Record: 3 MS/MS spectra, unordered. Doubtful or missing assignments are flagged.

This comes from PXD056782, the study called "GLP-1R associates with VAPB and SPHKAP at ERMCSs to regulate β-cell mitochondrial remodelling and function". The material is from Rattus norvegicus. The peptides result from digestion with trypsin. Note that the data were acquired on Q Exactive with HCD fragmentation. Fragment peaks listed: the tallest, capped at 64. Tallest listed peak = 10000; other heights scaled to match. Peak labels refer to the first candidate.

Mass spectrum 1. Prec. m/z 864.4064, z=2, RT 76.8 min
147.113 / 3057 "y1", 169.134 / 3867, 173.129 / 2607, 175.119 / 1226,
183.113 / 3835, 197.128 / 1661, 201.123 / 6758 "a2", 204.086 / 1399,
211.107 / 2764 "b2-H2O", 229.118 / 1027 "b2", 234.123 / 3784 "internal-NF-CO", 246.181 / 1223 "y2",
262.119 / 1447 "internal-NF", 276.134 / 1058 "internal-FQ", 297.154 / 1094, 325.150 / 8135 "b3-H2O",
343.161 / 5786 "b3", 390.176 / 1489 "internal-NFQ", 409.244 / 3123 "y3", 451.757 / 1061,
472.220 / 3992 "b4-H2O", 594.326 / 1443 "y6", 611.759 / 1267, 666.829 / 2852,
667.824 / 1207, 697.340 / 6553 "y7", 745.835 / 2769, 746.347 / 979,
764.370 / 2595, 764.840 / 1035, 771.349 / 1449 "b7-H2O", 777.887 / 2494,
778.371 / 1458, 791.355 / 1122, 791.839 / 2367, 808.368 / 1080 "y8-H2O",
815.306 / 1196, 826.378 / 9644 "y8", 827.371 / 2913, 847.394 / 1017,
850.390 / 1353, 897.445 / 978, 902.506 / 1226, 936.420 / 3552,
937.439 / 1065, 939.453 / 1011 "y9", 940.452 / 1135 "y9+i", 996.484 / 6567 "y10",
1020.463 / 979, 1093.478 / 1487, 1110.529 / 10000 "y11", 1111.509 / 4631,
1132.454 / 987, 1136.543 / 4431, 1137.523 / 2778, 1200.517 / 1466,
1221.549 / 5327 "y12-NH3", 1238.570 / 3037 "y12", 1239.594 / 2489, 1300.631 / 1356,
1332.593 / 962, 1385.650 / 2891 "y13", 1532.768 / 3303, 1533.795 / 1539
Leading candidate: EVNFQNGIECGGAYVK (99%)
Modifications: none
Explained intensity: 55%
Bond coverage: 12 of 15
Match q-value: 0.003
Protein: Calnexin (Canx, P35565)
Precursor neutral mass: 1726.798 Da
Cleavage: one end was not made by the enzyme

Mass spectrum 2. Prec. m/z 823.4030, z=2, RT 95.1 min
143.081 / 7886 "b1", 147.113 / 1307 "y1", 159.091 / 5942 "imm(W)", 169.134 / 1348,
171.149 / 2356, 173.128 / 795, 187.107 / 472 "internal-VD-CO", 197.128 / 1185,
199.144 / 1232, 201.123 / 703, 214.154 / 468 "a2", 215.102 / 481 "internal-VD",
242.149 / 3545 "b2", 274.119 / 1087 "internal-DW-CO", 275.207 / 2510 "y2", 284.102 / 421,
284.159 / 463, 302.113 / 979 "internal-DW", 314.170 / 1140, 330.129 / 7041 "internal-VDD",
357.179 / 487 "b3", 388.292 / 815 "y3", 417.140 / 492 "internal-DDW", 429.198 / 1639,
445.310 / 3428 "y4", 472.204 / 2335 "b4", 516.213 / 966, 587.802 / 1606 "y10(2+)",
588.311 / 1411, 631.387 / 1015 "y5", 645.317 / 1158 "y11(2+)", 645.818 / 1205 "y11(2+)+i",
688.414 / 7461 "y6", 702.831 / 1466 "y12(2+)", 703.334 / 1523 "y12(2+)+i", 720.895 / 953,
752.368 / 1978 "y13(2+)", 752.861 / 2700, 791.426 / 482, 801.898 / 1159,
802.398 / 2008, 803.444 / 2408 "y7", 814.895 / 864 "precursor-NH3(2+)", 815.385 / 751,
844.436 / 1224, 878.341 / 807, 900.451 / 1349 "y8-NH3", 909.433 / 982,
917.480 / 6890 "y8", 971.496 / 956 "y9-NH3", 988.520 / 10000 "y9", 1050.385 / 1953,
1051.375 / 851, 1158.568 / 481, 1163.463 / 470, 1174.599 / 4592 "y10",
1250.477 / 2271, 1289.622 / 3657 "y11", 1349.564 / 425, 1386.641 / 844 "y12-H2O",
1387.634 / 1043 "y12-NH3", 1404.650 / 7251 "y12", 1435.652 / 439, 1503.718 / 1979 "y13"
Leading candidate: (+43.01)-VVDDWANDGWGLKK (80%); alternatively something unlisted (20%)
Precursor neutral mass: 1644.791 Da

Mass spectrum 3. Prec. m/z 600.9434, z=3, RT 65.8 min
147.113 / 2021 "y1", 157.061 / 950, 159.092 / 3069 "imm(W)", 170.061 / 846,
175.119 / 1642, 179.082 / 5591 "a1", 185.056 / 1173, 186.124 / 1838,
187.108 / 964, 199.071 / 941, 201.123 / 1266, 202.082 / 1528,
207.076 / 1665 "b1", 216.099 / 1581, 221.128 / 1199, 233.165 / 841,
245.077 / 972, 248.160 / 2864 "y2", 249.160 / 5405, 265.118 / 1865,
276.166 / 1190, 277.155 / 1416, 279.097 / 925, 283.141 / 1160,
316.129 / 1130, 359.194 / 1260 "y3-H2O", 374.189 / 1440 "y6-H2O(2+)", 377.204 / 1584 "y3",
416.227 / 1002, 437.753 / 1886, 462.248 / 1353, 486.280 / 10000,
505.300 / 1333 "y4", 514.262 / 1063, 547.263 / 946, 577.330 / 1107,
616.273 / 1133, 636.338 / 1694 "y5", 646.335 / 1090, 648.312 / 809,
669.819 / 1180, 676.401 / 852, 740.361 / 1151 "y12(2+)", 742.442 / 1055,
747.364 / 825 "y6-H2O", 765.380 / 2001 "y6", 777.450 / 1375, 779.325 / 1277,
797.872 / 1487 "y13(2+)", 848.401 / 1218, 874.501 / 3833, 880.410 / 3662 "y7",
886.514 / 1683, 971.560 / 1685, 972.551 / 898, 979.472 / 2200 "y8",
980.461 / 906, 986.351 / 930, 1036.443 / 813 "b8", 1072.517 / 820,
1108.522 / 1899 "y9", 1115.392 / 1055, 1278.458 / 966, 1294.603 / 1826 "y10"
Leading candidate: (+43.01)-YDGKWEVDEMKETK (90%)
Modifications: carbamylation on the N-terminus
Explained intensity: 36%
Bond coverage: 12 of 13
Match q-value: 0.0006
Protein: Calnexin (Canx, P35565)
Precursor neutral mass: 1799.808 Da